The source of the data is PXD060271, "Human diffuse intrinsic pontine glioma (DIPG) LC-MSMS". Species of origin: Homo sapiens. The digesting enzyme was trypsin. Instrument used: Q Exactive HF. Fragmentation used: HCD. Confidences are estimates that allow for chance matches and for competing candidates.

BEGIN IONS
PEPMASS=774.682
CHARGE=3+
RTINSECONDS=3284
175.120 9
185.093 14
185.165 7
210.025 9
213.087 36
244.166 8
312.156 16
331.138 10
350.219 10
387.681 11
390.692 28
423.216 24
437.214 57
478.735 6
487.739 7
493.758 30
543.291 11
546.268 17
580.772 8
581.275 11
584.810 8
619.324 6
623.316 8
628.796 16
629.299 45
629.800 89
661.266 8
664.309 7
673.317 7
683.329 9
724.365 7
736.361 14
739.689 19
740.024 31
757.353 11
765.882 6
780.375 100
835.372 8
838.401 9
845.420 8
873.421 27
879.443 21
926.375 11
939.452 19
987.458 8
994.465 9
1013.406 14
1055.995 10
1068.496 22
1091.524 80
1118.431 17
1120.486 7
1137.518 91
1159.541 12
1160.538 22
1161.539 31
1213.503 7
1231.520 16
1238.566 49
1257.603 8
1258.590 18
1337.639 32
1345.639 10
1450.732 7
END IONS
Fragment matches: 175.120 [y1+ +R], 683.329 [y6+], 780.375 [y7+ +P], 390.692 [y7++], 879.443 [y8+ +V], 994.465 [y9+ +D], 1091.524 [y10+ +P], 546.268 [y10++], 1118.431 [b9+], 1231.520 [b10+ +I], 926.375 [b8-H2O+], 1213.503 [b10-H2O+], 312.156 [internal-PDV]
Top hit: EDETKPEDC[Propionamide]IPDVPGNEHAR (doubtful)